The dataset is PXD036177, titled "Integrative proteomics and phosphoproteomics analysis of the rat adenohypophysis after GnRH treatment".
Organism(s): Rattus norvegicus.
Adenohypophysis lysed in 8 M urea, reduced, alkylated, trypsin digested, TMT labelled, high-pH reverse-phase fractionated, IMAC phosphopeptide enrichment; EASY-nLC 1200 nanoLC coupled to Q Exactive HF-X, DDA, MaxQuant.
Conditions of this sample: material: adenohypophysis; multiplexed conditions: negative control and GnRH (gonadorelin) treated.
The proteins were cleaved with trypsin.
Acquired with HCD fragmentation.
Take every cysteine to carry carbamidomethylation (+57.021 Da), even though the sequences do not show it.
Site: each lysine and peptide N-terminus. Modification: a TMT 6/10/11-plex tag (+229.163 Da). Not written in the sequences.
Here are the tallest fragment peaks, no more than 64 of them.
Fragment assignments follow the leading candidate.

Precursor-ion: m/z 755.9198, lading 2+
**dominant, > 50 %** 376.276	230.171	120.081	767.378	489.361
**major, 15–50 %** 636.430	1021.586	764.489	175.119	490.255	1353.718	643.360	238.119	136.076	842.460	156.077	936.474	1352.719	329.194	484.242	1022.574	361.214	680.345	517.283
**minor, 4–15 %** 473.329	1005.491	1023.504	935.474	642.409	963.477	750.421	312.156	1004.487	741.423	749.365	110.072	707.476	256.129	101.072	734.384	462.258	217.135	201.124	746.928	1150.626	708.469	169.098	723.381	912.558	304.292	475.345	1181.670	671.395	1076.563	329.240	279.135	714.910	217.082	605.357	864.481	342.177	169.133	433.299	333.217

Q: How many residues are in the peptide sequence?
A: Number of residues: 10.

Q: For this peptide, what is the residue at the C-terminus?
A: Arginine, R.

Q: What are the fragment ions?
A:
  175.119 y1 +R
  1021.586 y8
  1150.626 y9 +E
  361.214 b1 +M
  490.255 b2 +E
  734.384 b4 +PF
  963.477 b6 +TQ
  1076.563 b7 +I
  333.217 a1
  462.258 a2
  101.072 Q immonium
  120.081 F immonium
  230.171 tag ion

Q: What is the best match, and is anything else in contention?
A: MEPFTQIFLR
Estimated confidence: firm, 99%